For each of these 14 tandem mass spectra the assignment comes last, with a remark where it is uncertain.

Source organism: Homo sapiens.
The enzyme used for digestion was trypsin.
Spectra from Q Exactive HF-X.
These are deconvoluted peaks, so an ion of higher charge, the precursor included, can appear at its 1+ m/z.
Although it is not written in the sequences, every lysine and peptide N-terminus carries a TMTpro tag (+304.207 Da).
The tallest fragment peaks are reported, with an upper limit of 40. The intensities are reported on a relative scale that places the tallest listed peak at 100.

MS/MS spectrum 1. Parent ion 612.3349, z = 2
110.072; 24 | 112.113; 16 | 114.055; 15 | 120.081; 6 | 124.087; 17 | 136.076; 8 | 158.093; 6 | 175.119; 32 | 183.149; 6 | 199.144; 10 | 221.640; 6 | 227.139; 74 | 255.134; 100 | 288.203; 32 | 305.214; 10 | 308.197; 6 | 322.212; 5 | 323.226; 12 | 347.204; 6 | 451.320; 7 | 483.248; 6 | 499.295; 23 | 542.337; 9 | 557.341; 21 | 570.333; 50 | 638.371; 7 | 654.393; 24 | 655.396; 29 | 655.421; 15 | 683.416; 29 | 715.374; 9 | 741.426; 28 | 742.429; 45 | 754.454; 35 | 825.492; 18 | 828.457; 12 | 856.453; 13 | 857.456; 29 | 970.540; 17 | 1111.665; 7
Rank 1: not identified

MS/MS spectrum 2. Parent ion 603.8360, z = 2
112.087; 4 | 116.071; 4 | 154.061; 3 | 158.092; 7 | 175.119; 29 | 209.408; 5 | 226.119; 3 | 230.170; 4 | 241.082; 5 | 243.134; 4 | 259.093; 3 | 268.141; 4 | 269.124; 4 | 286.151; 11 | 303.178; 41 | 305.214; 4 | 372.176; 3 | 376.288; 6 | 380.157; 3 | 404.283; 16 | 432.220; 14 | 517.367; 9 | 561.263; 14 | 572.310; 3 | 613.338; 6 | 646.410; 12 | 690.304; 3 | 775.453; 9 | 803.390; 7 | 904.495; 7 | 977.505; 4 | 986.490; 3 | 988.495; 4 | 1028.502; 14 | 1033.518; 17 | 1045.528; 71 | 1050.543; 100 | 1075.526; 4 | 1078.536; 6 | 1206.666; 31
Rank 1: VIEEEQR, 90%
Mods: only the fixed ones
Annotation:
112.087; 4 "Imm-R-NH3" | 116.071; 4 "unassigned" | 154.061; 3 "unassigned" | 158.092; 7 "y1-NH3" | 175.119; 29 "y1" | 209.408; 5 "unassigned" | 226.119; 3 "unassigned" | 230.170; 4 "unassigned" | 241.082; 5 "unassigned" | 243.134; 4 "unassigned" | 259.093; 3 "unassigned" | 268.141; 4 "unassigned" | 269.124; 4 "unassigned" | 286.151; 11 "y2-NH3" | 303.178; 41 "y2" | 305.214; 4 "tag ion" | 372.176; 3 "int. IEE" | 376.288; 6 "a1" | 380.157; 3 "unassigned" | 404.283; 16 "b1" | 432.220; 14 "y3" | 517.367; 9 "b2" | 561.263; 14 "y4" | 572.310; 3 "unassigned" | 613.338; 6 "unassigned" | 646.410; 12 "b3" | 690.304; 3 "y5" | 775.453; 9 "b4" | 803.390; 7 "y6" | 904.495; 7 "b5" | 977.505; 4 "unassigned" | 986.490; 3 "unassigned" | 988.495; 4 "unassigned" | 1028.502; 14 "unassigned" | 1033.518; 17 "unassigned" | 1045.528; 71 "unassigned" | 1050.543; 100 "unassigned" | 1075.526; 4 "unassigned" | 1078.536; 6 "unassigned" | 1206.666; 31 "parent"

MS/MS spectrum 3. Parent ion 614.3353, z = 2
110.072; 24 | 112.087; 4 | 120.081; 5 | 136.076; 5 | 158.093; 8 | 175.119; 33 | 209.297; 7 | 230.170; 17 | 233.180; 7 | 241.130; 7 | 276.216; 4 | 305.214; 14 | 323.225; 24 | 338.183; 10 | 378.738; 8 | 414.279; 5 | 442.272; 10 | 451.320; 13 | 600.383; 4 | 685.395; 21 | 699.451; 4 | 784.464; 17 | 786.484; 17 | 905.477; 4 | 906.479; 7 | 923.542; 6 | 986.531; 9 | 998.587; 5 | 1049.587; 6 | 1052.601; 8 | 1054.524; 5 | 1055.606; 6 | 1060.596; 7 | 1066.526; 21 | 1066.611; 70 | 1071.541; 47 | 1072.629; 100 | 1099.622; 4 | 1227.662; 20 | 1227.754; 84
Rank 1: LQNTEYR, 40% or anything else, 60%
Annotation:
110.072; 24 "unassigned" | 112.087; 4 "Imm-R-NH3" | 120.081; 5 "unassigned" | 136.076; 5 "Imm-Y" | 158.093; 8 "y1-NH3" | 175.119; 33 "y1" | 209.297; 7 "unassigned" | 230.170; 17 "unassigned" | 233.180; 7 "unassigned" | 241.130; 7 "unassigned" | 276.216; 4 "unassigned" | 305.214; 14 "tag ion" | 323.225; 24 "unassigned" | 338.183; 10 "y2" | 378.738; 8 "unassigned" | 414.279; 5 "unassigned" | 442.272; 10 "unassigned" | 451.320; 13 "unassigned" | 600.383; 4 "unassigned" | 685.395; 21 "unassigned" | 699.451; 4 "unassigned" | 784.464; 17 "unassigned" | 786.484; 17 "unassigned" | 905.477; 4 "unassigned" | 906.479; 7 "unassigned" | 923.542; 6 "unassigned" | 986.531; 9 "unassigned" | 998.587; 5 "unassigned" | 1049.587; 6 "unassigned" | 1052.601; 8 "unassigned" | 1054.524; 5 "unassigned" | 1055.606; 6 "unassigned" | 1060.596; 7 "unassigned" | 1066.526; 21 "unassigned" | 1066.611; 70 "unassigned" | 1071.541; 47 "unassigned" | 1072.629; 100 "unassigned" | 1099.622; 4 "unassigned" | 1227.662; 20 "parent" | 1227.754; 84 "unassigned"

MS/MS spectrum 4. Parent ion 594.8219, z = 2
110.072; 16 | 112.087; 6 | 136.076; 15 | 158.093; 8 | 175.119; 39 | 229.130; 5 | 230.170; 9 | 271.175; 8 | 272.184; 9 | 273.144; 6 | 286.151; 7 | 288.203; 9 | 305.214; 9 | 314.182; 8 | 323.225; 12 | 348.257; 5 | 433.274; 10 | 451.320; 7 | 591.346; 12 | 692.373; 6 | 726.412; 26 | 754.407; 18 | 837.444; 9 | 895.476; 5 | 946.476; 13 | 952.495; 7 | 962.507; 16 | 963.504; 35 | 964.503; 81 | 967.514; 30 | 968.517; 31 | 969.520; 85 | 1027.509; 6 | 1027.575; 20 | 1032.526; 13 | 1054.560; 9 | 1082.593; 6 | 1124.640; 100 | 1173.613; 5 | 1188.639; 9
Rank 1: QTGYM[+15.9949]LR, 80% or anything else, 20%
Annotation:
110.072; 16 "unassigned" | 112.087; 6 "Imm-R-NH3" | 136.076; 15 "Imm-Y" | 158.093; 8 "y1-NH3" | 175.119; 39 "y1" | 229.130; 5 "unassigned" | 230.170; 9 "unassigned" | 271.175; 8 "y2-NH3" | 272.184; 9 "unassigned" | 273.144; 6 "unassigned" | 286.151; 7 "unassigned" | 288.203; 9 "y2" | 305.214; 9 "tag ion" | 314.182; 8 "unassigned" | 323.225; 12 "unassigned" | 348.257; 5 "unassigned" | 433.274; 10 "b1" | 451.320; 7 "unassigned" | 591.346; 12 "b3" | 692.373; 6 "y6-CH4SO" | 726.412; 26 "a4" | 754.407; 18 "b4" | 837.444; 9 "b5-CH4SO" | 895.476; 5 "unassigned" | 946.476; 13 "unassigned" | 952.495; 7 "unassigned" | 962.507; 16 "unassigned" | 963.504; 35 "unassigned" | 964.503; 81 "unassigned" | 967.514; 30 "unassigned" | 968.517; 31 "unassigned" | 969.520; 85 "unassigned" | 1027.509; 6 "unassigned" | 1027.575; 20 "unassigned" | 1032.526; 13 "unassigned" | 1054.560; 9 "unassigned" | 1082.593; 6 "unassigned" | 1124.640; 100 "unassigned" | 1173.613; 5 "unassigned" | 1188.639; 9 "parent"

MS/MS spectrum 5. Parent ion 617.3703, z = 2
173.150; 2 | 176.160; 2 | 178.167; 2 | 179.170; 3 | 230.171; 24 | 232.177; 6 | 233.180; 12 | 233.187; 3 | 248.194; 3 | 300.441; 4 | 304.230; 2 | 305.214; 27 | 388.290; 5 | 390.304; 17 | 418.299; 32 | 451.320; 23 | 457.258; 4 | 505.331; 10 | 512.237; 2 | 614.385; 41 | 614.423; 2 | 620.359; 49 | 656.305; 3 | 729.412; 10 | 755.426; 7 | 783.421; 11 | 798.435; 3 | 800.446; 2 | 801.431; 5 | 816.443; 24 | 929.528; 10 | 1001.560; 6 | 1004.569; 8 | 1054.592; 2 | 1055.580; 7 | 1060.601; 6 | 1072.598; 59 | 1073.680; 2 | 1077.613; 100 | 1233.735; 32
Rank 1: unassigned

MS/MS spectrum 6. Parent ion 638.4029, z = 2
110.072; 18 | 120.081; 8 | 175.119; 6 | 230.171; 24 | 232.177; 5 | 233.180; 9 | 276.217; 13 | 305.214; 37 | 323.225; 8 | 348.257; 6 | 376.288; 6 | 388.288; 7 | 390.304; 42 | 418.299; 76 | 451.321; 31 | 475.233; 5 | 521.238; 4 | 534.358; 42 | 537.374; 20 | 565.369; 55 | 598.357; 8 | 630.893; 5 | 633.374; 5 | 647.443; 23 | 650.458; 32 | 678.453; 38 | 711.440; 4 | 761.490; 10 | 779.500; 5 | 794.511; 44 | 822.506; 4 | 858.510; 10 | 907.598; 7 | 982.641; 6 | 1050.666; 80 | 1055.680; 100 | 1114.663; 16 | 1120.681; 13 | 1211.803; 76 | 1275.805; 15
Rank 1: unassigned

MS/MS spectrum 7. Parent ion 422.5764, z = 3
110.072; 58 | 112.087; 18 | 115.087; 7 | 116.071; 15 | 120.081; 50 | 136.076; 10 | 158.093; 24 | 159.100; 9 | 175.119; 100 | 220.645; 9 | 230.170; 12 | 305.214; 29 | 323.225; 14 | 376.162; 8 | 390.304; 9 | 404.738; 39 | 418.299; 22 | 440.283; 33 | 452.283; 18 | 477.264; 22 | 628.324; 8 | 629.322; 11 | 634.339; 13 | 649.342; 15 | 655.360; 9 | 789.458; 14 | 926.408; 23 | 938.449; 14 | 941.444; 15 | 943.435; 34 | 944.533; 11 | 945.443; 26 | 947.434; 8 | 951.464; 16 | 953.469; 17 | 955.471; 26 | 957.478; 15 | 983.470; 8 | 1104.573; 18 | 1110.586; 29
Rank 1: no peptide assigned

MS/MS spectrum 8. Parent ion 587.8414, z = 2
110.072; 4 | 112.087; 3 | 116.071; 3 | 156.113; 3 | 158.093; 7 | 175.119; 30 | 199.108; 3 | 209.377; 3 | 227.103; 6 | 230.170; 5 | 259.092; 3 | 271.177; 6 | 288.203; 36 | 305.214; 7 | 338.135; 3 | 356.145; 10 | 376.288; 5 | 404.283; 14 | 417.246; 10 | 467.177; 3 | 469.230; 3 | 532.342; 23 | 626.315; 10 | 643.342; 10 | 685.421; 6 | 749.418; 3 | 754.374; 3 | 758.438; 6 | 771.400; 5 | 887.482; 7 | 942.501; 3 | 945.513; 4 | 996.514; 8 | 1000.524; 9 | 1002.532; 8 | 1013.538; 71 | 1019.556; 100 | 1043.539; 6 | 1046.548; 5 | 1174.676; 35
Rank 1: VQPEELR, 80% or anything else, 20%
Annotation:
110.072; 4 "unassigned" | 112.087; 3 "Imm-R-NH3" | 116.071; 3 "unassigned" | 156.113; 3 "unassigned" | 158.093; 7 "y1-NH3" | 175.119; 30 "y1" | 199.108; 3 "unassigned" | 209.377; 3 "unassigned" | 227.103; 6 "unassigned" | 230.170; 5 "unassigned" | 259.092; 3 "unassigned" | 271.177; 6 "y2-NH3" | 288.203; 36 "y2" | 305.214; 7 "tag ion" | 338.135; 3 "int. PEE-H2O" | 356.145; 10 "int. PEE" | 376.288; 5 "a1" | 404.283; 14 "b1" | 417.246; 10 "y3" | 467.177; 3 "unassigned" | 469.230; 3 "int. PEEL" | 532.342; 23 "b2" | 626.315; 10 "y5-NH3" | 643.342; 10 "y5" | 685.421; 6 "unassigned" | 749.418; 3 "unassigned" | 754.374; 3 "y6-NH3" | 758.438; 6 "b4" | 771.400; 5 "y6" | 887.482; 7 "b5" | 942.501; 3 "unassigned" | 945.513; 4 "unassigned" | 996.514; 8 "unassigned" | 1000.524; 9 "unassigned" | 1002.532; 8 "unassigned" | 1013.538; 71 "unassigned" | 1019.556; 100 "unassigned" | 1043.539; 6 "unassigned" | 1046.548; 5 "unassigned" | 1174.676; 35 "parent"

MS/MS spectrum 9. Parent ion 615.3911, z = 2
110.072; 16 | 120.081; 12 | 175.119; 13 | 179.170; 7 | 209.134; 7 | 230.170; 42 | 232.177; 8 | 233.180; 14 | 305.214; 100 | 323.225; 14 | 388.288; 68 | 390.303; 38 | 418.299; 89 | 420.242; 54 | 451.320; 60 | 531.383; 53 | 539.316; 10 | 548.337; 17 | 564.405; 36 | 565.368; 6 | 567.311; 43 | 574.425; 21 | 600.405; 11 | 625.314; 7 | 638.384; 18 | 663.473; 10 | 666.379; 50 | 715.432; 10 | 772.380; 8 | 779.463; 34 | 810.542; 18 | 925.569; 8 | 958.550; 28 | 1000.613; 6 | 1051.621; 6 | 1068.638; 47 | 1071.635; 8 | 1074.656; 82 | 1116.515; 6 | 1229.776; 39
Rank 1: none found

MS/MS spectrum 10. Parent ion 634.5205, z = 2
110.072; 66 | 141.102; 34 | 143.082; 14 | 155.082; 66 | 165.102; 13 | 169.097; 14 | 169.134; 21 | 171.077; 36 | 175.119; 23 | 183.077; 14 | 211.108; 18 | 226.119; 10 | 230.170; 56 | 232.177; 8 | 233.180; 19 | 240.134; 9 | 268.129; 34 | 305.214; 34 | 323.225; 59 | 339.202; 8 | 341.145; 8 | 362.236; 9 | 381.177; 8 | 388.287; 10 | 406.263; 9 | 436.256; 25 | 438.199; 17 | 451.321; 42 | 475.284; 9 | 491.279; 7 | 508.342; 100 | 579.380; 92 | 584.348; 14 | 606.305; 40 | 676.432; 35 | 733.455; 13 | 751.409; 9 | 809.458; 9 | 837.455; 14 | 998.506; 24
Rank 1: no confident match

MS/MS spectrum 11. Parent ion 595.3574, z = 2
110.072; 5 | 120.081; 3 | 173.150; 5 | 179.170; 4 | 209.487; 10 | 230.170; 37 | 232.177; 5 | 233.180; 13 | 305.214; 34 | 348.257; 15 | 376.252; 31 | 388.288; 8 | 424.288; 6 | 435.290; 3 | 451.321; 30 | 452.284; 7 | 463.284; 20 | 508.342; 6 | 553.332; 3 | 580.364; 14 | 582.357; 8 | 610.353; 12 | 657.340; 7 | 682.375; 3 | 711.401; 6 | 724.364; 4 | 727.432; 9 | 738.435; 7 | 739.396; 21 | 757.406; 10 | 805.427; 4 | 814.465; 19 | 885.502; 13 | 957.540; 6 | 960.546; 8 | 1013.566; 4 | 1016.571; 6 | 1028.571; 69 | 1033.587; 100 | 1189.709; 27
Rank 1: no reliable match

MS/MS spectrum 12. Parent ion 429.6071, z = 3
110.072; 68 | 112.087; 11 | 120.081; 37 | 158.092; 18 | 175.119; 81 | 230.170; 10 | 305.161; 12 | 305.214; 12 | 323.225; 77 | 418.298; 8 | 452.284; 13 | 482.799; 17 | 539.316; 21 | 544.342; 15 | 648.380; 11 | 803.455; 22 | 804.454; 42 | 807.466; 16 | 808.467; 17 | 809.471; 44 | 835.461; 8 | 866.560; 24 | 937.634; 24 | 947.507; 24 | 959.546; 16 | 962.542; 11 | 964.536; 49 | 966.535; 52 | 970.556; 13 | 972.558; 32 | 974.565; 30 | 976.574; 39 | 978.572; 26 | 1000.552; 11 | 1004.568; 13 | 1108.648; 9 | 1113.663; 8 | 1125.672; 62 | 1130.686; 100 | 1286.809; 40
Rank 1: not identified

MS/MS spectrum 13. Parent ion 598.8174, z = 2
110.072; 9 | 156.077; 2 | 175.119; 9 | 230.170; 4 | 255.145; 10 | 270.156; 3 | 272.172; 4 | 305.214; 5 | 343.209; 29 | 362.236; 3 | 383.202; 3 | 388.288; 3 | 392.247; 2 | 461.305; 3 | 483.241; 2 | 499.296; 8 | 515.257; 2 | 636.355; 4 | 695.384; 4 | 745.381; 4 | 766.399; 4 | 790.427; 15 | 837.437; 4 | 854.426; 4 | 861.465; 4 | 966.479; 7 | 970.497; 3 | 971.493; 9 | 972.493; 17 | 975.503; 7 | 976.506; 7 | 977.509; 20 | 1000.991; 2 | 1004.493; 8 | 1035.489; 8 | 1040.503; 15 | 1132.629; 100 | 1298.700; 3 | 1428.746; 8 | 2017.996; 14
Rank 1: SLSM[+15.9949]DAPR, 70% or anything else, 30%
Annotation:
110.072; 9 "unassigned" | 156.077; 2 "unassigned" | 175.119; 9 "y1" | 230.170; 4 "unassigned" | 255.145; 10 "y2-NH3" | 270.156; 3 "unassigned" | 272.172; 4 "y2" | 305.214; 5 "tag ion" | 343.209; 29 "y3" | 362.236; 3 "unassigned" | 383.202; 3 "unassigned" | 388.288; 3 "unassigned" | 392.247; 2 "b1" | 461.305; 3 "unassigned" | 483.241; 2 "unassigned" | 499.296; 8 "unassigned" | 515.257; 2 "unassigned" | 636.355; 4 "unassigned" | 695.384; 4 "unassigned" | 745.381; 4 "unassigned" | 766.399; 4 "unassigned" | 790.427; 15 "b5-CH4SO" | 837.437; 4 "unassigned" | 854.426; 4 "b5" | 861.465; 4 "b6-CH4SO" | 966.479; 7 "unassigned" | 970.497; 3 "unassigned" | 971.493; 9 "unassigned" | 972.493; 17 "unassigned" | 975.503; 7 "unassigned" | 976.506; 7 "unassigned" | 977.509; 20 "unassigned" | 1000.991; 2 "unassigned" | 1004.493; 8 "unassigned" | 1035.489; 8 "unassigned" | 1040.503; 15 "unassigned" | 1132.629; 100 "unassigned" | 1298.700; 3 "unassigned" | 1428.746; 8 "unassigned" | 2017.996; 14 "unassigned"

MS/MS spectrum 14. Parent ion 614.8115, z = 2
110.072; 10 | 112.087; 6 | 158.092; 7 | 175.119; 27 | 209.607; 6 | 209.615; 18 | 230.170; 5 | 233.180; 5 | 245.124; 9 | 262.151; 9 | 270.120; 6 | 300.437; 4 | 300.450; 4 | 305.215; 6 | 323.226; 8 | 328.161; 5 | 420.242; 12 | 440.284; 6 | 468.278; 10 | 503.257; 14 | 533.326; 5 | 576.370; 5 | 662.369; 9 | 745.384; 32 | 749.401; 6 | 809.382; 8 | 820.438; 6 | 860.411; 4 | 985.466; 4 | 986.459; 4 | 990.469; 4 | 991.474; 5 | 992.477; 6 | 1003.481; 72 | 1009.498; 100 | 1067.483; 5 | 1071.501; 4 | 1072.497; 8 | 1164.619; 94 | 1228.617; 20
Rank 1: DLESAM[+15.9949]SR, 95%
Mods: oxidation on M6
Annotation:
110.072; 10 "unassigned" | 112.087; 6 "Imm-R-NH3" | 158.092; 7 "y1-NH3" | 175.119; 27 "y1" | 209.607; 6 "unassigned" | 209.615; 18 "unassigned" | 230.170; 5 "unassigned" | 233.180; 5 "unassigned" | 245.124; 9 "y2-NH3" | 262.151; 9 "y2" | 270.120; 6 "unassigned" | 300.437; 4 "unassigned" | 300.450; 4 "unassigned" | 305.215; 6 "tag ion" | 323.226; 8 "unassigned" | 328.161; 5 "unassigned" | 420.242; 12 "b1" | 440.284; 6 "unassigned" | 468.278; 10 "unassigned" | 503.257; 14 "y5-CH4SO" | 533.326; 5 "b2" | 576.370; 5 "unassigned" | 662.369; 9 "b3" | 745.384; 32 "y7-CH4SO" | 749.401; 6 "b4" | 809.382; 8 "y7" | 820.438; 6 "b5" | 860.411; 4 "unassigned" | 985.466; 4 "unassigned" | 986.459; 4 "unassigned" | 990.469; 4 "unassigned" | 991.474; 5 "unassigned" | 992.477; 6 "unassigned" | 1003.481; 72 "unassigned" | 1009.498; 100 "unassigned" | 1067.483; 5 "unassigned" | 1071.501; 4 "unassigned" | 1072.497; 8 "unassigned" | 1164.619; 94 "unassigned" | 1228.617; 20 "parent"